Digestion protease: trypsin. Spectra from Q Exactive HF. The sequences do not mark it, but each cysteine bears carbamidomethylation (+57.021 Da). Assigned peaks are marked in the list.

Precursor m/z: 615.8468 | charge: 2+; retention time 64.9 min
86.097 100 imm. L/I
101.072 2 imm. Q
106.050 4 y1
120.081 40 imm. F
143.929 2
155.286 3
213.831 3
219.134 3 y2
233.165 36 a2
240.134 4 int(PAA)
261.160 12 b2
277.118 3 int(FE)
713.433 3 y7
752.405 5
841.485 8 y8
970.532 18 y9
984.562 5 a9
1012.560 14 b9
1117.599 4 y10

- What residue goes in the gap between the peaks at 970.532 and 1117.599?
  The gap equals 147.067 and corresponds to phenylalanine (F), which has a residue mass of 147.068.

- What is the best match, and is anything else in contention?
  {"IFEQVRPAAIS": "99%"}